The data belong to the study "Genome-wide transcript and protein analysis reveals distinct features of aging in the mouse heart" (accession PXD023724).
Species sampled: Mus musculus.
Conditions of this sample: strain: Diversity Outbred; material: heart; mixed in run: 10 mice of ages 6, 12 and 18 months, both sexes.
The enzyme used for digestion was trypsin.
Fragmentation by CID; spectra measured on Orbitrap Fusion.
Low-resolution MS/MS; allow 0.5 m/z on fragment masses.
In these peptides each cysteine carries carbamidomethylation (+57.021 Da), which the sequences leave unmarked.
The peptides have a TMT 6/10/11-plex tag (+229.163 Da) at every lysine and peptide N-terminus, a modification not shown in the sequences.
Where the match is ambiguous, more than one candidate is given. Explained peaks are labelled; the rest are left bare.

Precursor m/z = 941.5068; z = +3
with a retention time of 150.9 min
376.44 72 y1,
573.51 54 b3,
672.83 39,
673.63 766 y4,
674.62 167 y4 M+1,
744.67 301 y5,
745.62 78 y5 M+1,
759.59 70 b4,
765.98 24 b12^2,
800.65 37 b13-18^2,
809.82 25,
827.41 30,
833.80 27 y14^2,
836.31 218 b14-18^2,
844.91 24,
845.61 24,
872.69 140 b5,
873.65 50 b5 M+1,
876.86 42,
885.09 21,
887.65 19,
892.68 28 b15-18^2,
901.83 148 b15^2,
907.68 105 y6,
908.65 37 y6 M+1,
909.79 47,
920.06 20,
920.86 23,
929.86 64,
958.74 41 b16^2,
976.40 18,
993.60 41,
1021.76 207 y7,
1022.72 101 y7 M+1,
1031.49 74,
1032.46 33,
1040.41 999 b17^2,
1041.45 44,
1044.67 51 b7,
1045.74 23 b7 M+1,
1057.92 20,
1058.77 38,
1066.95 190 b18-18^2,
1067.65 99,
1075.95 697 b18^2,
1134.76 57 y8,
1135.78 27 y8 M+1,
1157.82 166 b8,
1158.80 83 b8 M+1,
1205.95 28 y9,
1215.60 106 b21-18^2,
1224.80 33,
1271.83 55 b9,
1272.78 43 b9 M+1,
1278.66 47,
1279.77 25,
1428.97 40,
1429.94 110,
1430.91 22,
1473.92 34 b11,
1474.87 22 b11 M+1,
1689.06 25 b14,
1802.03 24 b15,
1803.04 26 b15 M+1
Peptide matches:
1. TLEWIGDINSDGSAINYAPSIK, 99%
Modifications: only the fixed ones; Formula: C121[13C]8H202N28[15N]2O40; Mass error: +2.9 ppm; Intensity explained: 84%; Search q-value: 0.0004; Observed mass: 2821.499 Da; Stretches of unproven order: T1-E3, G6-D7, S10-D11, P19-I21